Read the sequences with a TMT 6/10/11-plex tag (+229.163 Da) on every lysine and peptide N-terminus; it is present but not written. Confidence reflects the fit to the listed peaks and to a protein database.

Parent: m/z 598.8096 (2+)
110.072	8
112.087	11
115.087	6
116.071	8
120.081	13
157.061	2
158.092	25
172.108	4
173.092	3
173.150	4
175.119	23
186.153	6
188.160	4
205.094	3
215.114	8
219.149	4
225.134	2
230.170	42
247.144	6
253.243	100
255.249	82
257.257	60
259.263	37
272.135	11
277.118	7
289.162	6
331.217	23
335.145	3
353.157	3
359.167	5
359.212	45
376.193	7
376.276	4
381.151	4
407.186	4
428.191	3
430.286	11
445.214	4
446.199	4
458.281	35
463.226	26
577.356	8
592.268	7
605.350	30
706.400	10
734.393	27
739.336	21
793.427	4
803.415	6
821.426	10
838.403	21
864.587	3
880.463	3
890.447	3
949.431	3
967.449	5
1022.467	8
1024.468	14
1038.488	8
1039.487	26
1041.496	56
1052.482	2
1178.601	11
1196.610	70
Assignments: y1 +R 175.119, y3 +GG 289.162, y4 +S 376.193, y5 +S 463.226, y6 +E 592.268, y7 +F 739.336, y8 +V 838.403, b1 +E 359.212, b2 +V 458.281, b3 +F 605.350, b4 +E 734.393, b5 +S 821.426, y1-NH3 158.092, y2-NH3 215.114, y3-NH3 272.135, y4-NH3 359.167, y5-H2O 445.214, y5-NH3 446.199, b5-H2O 803.415, b6-H2O 890.447, a1 331.217, a2 430.286, a3 577.356, a4 706.400, a5 793.427, prec 1196.610, imm R-NH3 112.087, imm F 120.081, tag ion 230.170
Leading candidate: EVFESSGGR
Posterior probability: 99%
Formula: C48[13C]4H82N13[15N]O18
Theoretical neutral mass: 1195.6036 Da
Mass error: +0.9 ppm
Bond coverage: 7 of 8
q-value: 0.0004
Protein match: D-3-phosphoglycerate dehydrogenase (KIW84_065891, A0A9D4WGM7)
Order not fixed by the main ion series: none

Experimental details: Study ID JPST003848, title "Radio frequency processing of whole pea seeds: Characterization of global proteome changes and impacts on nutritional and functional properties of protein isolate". Organism(s): Lathyrus oleraceus subsp. oleraceus. Peptides were generated by digestion with trypsin. Spectra were acquired on Q Exactive.